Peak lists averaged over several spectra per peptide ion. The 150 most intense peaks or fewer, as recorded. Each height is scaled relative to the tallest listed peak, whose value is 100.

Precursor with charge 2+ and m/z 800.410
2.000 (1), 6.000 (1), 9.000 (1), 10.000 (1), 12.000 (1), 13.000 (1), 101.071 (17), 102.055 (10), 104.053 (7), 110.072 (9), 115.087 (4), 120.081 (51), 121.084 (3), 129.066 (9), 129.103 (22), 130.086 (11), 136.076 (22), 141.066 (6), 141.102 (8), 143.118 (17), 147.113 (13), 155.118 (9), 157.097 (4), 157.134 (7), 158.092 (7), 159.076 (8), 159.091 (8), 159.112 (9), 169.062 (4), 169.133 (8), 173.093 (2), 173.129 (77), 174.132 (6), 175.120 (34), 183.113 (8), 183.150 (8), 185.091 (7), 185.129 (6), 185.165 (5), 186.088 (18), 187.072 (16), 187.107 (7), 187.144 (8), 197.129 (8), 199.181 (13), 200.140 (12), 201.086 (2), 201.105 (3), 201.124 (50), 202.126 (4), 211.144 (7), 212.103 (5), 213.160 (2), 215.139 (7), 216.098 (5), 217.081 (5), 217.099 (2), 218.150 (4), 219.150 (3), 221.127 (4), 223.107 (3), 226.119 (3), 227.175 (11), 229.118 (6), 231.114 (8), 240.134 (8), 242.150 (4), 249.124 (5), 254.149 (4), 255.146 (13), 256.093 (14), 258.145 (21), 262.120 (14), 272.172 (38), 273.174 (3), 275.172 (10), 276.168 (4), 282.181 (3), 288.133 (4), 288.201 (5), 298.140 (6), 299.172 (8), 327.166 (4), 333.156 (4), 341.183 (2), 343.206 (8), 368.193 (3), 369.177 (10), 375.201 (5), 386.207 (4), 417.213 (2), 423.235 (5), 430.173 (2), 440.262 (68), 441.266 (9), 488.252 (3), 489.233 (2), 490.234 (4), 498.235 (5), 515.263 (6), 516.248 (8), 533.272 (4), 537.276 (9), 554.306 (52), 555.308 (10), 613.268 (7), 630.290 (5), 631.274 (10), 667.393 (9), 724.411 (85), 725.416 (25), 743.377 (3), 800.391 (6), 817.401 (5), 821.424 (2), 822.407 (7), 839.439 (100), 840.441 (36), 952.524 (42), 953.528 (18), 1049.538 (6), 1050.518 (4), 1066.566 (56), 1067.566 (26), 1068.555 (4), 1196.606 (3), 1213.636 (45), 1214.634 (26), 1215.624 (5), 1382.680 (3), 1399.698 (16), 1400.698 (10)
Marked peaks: 120.081 -> imm. F; 121.084 -> imm. F 13C; 158.092 -> y1-NH3; 159.076 -> internal GQ(+0.98)-CO; 173.129 -> a2; 174.132 -> a2 13C; 175.120 -> y1; 183.113 -> b2-H2O; 187.072 -> internal GQ(+0.98); 201.124 -> b2; 202.126 -> b2 13C; 212.103 -> internal NP; 229.118 -> internal LD; 240.134 -> b3-H2O; 255.146 -> y2-NH3; 258.145 -> b3; 262.120 -> internal FN; 272.172 -> y2; 273.174 -> y2 13C; 343.206 -> y3; 369.177 -> b4-H2O; 375.201 -> internal FNL; 423.235 -> y4-NH3; 440.262 -> y4; 441.266 -> y4 13C; 490.234 -> internal FNLD; 516.248 -> b5-H2O; 537.276 -> y5-NH3; 554.306 -> y5; 555.308 -> y5 13C; 630.290 -> b6-H2O; 631.274 -> b6-NH3; 667.393 -> y6; 724.411 -> y7; 725.416 -> y7 13C; 743.377 -> b7-H2O; 821.424 -> y8-H2O; 822.407 -> y8-NH3; 839.439 -> y8; 840.441 -> y8 13C; 952.524 -> y9; 953.528 -> y9 13C; 1049.538 -> y10-NH3; 1066.566 -> y10; 1067.566 -> y10 13C; 1068.555 -> y10 13C2; 1196.606 -> y11-NH3; 1213.636 -> y11; 1214.634 -> y11 13C; 1215.624 -> y11 13C2; 1382.680 -> y13-NH3; 1399.698 -> y13; 1400.698 -> y13 13C
Proposed peptides:
* SLGQ(+0.98)FNLDGINPAPR (very likely, 95%)
Formula: C70H110N20O23
Intensity explained: 69%
Source protein: Chaperone protein DnaK (dnaK, P0A6Y8)
Position in protein: 453-467
Stretches of unproven order: S1-L2

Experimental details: Sample: Escherichia coli. Method used for fragmentation: HCD.